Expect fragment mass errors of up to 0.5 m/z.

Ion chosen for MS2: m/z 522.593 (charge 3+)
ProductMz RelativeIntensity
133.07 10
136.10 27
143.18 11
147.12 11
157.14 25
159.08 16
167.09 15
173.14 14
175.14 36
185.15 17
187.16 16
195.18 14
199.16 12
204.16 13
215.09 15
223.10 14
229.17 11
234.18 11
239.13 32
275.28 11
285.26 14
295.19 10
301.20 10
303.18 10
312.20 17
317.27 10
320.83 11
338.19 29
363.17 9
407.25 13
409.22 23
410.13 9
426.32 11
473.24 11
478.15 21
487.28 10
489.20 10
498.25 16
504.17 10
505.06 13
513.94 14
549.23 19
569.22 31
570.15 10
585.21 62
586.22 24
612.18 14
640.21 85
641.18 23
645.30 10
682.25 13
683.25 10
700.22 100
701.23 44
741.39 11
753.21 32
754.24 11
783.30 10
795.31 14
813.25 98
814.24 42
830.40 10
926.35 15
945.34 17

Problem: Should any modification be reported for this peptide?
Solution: Yes, carbamidomethylation on C5.

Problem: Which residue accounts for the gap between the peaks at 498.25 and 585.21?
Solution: The spacing comes out at 86.96. That corresponds to serine (S), residue mass 87.03.

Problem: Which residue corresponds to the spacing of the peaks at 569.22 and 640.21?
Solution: The residue matching the gap of 70.99 is alanine (A), residue mass 71.04.

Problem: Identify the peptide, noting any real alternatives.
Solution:
1. THVAC[+57.0215]AIIDSWHR	confident

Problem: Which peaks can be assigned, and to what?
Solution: 159.08 (imm. W); 175.14 (y1); 239.13 (b2); 285.26 (b5²⁺); 312.20 (y2); 320.83 (b6²⁺); 338.19 (b3); 407.25 (y6²⁺); 409.22 (b4); 498.25 (y3); 569.22 (b5); 570.15 (b5 iso1); 585.21 (y4); 586.22 (y4 iso1); 640.21 (b6); 641.18 (b6 iso1); 682.25 (y5-H2O); 700.22 (y5); 701.23 (y5 iso1); 753.21 (b7); 754.24 (b7 iso1); 813.25 (y6); 814.24 (y6 iso1)

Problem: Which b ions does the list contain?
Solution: b2, b3, b4, b5, b6 and b7.

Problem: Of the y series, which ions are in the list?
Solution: y1, y2, y3, y4, y5 and y6.

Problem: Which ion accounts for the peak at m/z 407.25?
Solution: That peak, m/z 407.25, is y6²⁺: the last 6 residues (IDSWHR), charge 2+.